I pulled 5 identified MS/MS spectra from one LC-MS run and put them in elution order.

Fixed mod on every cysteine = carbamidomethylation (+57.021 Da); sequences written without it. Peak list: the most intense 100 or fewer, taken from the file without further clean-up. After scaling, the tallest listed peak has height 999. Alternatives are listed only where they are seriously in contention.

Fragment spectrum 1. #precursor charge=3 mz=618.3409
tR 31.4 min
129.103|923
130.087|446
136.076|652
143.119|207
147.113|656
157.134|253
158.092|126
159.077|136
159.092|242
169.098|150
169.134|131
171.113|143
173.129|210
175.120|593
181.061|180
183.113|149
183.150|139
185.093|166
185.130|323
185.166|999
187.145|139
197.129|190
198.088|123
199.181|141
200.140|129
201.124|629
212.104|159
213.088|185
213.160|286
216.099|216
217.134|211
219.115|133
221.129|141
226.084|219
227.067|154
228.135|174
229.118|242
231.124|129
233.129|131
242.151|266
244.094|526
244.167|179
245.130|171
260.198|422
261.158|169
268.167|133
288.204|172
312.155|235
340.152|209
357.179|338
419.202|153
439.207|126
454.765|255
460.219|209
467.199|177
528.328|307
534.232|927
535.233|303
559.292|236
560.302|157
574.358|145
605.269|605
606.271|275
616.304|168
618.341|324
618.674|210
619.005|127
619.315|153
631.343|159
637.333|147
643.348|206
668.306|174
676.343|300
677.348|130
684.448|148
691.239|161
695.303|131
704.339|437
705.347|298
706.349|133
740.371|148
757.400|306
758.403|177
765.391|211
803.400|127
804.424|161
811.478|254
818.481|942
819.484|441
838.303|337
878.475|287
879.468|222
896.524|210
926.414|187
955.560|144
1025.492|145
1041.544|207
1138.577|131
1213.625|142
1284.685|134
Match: VLQDIASGNHPFSQVLK (prob. 0.99)
Precursor error: +8.9 ppm
Backbone bonds with an ion: 7 of 16
Protein match: NADH-ubiquinone oxidoreductase 75 kDa subunit, mitochondrial (NDUFS1, H0V5Q8)
Labelled peaks: 129.10 is y(1)-H2O, 130.09 is y(1)-NH3, 147.11 is y(1), 185.17 is a(2), 213.16 is b(2), 244.17 is y(4)^2+, 260.20 is y(2), 574.36 is y(5), 618.34 is precursor^3+, 618.67 is precursor^3+ isotope, 619.01 is precursor^3+ 2nd isotope, 818.48 is y(7), 819.48 is y(7) isotope, 1284.69 is y(12)

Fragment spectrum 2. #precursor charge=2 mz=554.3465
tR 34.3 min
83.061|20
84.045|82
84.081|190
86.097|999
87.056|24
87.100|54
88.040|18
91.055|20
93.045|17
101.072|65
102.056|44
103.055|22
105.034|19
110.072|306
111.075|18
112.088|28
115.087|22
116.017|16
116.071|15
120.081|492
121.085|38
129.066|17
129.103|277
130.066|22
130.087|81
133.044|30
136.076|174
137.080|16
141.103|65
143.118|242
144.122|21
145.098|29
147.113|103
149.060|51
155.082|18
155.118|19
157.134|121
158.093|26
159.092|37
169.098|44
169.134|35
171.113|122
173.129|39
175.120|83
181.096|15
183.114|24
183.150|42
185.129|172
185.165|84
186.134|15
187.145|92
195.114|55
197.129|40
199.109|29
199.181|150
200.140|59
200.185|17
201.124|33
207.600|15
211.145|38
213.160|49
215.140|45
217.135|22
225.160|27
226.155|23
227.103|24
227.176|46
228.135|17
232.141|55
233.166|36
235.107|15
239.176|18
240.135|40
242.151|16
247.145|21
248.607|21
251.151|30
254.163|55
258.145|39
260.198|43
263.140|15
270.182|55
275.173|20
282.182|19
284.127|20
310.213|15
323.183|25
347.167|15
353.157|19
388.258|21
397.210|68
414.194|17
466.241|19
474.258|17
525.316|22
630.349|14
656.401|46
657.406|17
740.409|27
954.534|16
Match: IAVPAPLADLK (prob. 0.98)
Precursor error: +7.7 ppm
Backbone bonds with an ion: 4 of 10
Protein match: aldehyde dehydrogenase (NAD(+)) (LOC100733423, A0A286XZF8)
Labelled peaks: 84.08 is imm. K-NH3, 86.10 is imm. L/I, 87.10 is imm. L/I isotope, 88.04 is imm. D, 129.10 is y(1)-H2O, 130.09 is y(1)-NH3, 147.11 is y(1), 157.13 is a(2), 185.13 is b(2), 186.13 is b(2) isotope, 260.20 is y(2), 282.18 is internal APL, 397.21 is internal PLAD, 656.40 is y(6), 657.41 is y(6) isotope

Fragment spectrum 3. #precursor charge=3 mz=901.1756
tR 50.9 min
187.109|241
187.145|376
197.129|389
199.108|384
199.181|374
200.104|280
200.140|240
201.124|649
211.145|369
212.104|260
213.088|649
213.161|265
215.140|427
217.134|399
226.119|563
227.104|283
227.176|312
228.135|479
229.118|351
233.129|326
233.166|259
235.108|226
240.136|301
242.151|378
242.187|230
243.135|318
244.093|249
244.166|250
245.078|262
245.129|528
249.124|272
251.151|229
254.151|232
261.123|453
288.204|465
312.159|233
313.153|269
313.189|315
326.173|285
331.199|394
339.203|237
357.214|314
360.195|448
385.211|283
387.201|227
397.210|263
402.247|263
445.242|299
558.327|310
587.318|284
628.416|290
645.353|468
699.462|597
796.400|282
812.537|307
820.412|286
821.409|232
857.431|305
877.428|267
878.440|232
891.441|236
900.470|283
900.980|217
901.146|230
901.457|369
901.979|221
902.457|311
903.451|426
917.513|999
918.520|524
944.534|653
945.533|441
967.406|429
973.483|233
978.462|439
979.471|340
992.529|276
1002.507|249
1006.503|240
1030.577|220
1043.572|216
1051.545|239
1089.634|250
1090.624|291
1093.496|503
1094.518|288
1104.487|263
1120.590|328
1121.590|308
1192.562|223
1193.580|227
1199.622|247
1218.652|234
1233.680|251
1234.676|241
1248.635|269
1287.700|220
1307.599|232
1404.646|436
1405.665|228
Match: LKDIAGDFKEQLEALIPYVLNPSK (prob. 0.90)
Precursor error: +11.5 ppm
Backbone bonds with an ion: 6 of 23
Protein match: Atlastin GTPase 3 (ATL3, H0V1M8)
Labelled peaks: 242.19 is b(2), 313.19 is y(3)-H2O, 331.20 is y(3), 339.20 is b(3)-H2O, 357.21 is b(3), 445.24 is y(4), 558.33 is y(5), 917.51 is y(8), 918.52 is y(8) isotope, 1043.57 is y(18)-H2O^2+

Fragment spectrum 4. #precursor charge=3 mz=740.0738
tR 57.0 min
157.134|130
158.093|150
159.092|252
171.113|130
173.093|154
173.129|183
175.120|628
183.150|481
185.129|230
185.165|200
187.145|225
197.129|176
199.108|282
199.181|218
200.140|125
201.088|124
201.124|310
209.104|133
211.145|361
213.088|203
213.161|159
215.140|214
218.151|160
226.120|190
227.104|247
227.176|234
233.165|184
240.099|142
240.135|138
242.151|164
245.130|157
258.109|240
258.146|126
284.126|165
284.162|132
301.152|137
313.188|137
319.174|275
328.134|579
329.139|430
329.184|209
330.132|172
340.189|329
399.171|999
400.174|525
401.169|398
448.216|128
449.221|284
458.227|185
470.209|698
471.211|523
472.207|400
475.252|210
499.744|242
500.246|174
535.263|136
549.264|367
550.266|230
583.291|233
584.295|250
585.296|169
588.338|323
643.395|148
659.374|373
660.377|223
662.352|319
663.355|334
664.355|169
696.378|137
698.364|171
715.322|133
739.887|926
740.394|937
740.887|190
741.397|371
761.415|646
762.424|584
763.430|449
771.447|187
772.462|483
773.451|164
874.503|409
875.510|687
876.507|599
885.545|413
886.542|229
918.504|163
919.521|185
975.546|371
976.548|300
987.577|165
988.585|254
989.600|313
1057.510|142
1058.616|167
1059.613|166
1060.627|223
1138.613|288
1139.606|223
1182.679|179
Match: TAQEADVSLTAFVLIALQEAK (prob. 0.99)
Precursor error: +4.6 ppm
Backbone bonds with an ion: 9 of 20
Protein match: Complement C3 (C3, P12387)
Labelled peaks: 173.09 is b(2), 200.14 is y(2)-H2O, 201.12 is y(2)-NH3, 218.15 is y(2), 284.13 is b(3)-NH3, 301.15 is b(3), 329.18 is y(3)-H2O, 458.23 is y(4)-NH3, 475.25 is y(4), 588.34 is y(5), 659.37 is y(6), 660.38 is y(6) isotope, 715.32 is b(7), 772.46 is y(7), 885.55 is y(8), 886.54 is y(8) isotope

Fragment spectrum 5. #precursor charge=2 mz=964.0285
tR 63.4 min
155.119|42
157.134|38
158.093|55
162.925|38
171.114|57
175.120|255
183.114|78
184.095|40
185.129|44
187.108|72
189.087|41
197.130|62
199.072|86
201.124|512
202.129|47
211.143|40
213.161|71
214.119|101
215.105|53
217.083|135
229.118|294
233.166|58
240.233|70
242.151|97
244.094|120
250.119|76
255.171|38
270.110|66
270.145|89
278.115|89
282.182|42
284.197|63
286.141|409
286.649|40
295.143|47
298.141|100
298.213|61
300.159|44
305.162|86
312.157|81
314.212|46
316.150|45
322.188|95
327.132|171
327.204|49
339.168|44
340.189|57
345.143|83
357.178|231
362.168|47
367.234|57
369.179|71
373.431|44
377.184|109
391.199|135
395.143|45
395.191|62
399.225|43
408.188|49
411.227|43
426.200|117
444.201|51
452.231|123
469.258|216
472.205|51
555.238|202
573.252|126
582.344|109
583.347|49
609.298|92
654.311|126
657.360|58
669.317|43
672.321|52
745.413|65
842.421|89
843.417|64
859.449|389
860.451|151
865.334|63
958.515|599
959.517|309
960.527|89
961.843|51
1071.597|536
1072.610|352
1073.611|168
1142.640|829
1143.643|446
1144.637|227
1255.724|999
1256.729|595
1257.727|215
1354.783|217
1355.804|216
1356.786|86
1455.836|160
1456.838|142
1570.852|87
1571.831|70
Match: DLGADTVLALVNYIFFR (prob. 0.99)
Precursor error: +9.0 ppm
Backbone bonds with an ion: 15 of 16
Protein match: Serine proteinase inhibitor A3K (SERPINA3K, P22323)
Labelled peaks: 157.13 is internal LA-CO, 158.09 is y(1)-NH3, 171.11 is internal LG, 175.12 is y(1), 185.13 is internal LA, 189.09 is internal DT-CO, 199.07 is internal DT-H2O, 201.12 is a(2), 202.13 is a(2) isotope, 213.16 is internal VL, 214.12 is internal VN, 217.08 is internal DT, 229.12 is b(2), 242.15 is internal LGA, 244.09 is internal GAD, 250.12 is internal NY-CO, 278.12 is internal NY, 284.20 is internal VLA, 286.14 is b(3), 295.14 is internal FF, 298.14 is internal DTV-H2O, 298.21 is internal LAL, 305.16 is y(2)-NH3, 316.15 is internal DTV, 322.19 is y(2), 327.20 is internal LVN, 339.17 is b(4)-H2O, 345.14 is internal GADT, 357.18 is b(4), 377.18 is internal VNY, 391.20 is internal NYI, 452.23 is y(3)-NH3, 469.26 is y(3), 472.21 is b(5), 555.24 is b(6)-H2O, 573.25 is b(6), 582.34 is y(4), 583.35 is y(4) isotope, 654.31 is b(7)-H2O, 672.32 is b(7), 745.41 is y(5), 842.42 is y(6)-NH3, 843.42 is y(6)-NH3 isotope, 859.45 is y(6), 860.45 is y(6) isotope, 958.52 is y(7), 959.52 is y(7) isotope, 960.53 is y(7) 2nd isotope, 1071.60 is y(8), 1072.61 is y(8) isotope, 1073.61 is y(8) 2nd isotope, 1142.64 is y(9), 1143.64 is y(9) isotope, 1144.64 is y(9) 2nd isotope, 1255.72 is y(10), 1256.73 is y(10) isotope, 1257.73 is y(10) 2nd isotope, 1354.78 is y(11), 1455.84 is y(12), 1456.84 is y(12) isotope, 1570.85 is y(13)

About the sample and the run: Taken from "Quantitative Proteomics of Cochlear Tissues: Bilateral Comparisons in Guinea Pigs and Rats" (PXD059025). Organisms in this study: Rattus norvegicus and Cavia porcellus. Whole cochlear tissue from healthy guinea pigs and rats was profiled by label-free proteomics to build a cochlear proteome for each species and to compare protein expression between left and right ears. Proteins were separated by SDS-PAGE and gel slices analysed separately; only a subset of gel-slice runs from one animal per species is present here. Sample conditions: run type: fraction series; material: cochlea (whole tissue); health: healthy; extract: SDS-PAGE in-gel trypsin digest; fraction: gel slice 4. Enzyme: trypsin. Peptides were fragmented with HCD and the spectra were recorded on Q Exactive.